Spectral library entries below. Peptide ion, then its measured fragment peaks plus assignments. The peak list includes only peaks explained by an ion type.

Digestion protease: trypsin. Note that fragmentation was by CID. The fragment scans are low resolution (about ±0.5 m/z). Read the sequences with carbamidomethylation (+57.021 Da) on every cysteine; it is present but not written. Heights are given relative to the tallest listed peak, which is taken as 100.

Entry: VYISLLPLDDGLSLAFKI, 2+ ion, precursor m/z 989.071
#1 1288.56 (I=100) y12
#2 1289.58 (I=94) y12 isotope
#3 689.33 (I=45) b6
#4 558.23 (I=24) b5-H2O
#5 1402.68 (I=17) y13 isotope
#6 671.28 (I=16) b6-H2O
#7 1401.63 (I=16) y13
#8 576.24 (I=14) b5
#9 690.26 (I=13) b6 isotope
#10 478.23 (I=12) y4
#11 672.35 (I=9) b6-H2O isotope
#12 1717.76 (I=8) b16
#13 857.70 (I=7) y16 2+
#14 445.07 (I=7) b4-H2O
#15 923.86 (I=7) b17 2+
#16 1158.49 (I=7) a11
#17 1299.47 (I=7) b12
P(correct): 99%